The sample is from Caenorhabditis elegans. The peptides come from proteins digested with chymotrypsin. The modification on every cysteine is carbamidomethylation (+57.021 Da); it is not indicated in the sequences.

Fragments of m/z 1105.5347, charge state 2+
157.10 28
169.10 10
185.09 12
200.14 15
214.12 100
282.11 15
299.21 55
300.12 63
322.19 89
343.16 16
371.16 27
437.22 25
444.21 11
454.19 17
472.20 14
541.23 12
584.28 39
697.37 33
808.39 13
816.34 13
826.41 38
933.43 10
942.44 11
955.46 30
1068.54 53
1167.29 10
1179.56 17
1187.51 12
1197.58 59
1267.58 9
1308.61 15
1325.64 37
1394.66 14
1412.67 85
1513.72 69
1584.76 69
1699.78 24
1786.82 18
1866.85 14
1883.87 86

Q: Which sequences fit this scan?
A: VGGLPSDATSQELEEIFDRF
Confidence: 0.99

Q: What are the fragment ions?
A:
* 322.19 = y2
* 437.22 = y3
* 584.28 = y4
* 697.37 = y5
* 826.41 = y6
* 955.46 = y7
* 1068.54 = y8
* 1197.58 = y9
* 1325.64 = y10
* 1412.67 = y11
* 1584.76 = y13
* 1699.78 = y14
* 1786.82 = y15
* 1883.87 = y16
* 942.44 = y16^2+
* 157.10 = b2
* 214.12 = b3
* 1308.61 = y10-NH3
* 1394.66 = y11-H2O
* 1866.85 = y16-NH3
* 933.43 = y16-H2O^2+
* 185.09 = internal PS
* 282.11 = internal PSD-H2O
* 300.12 = internal PSD
* 371.16 = internal PSDA
* 472.20 = internal PSDAT

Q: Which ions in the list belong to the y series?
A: y2, y3, y4, y5, y6, y7, y8, y9, y10, y11, y13, y14, y15 and y16.

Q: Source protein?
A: Probable splicing factor, arginine/serine-rich 6 (rsp-6, Q18409), residues 7 to 26.

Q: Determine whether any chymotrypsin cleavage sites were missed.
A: Cleavage was missed after L13 and F17, for a total of 2.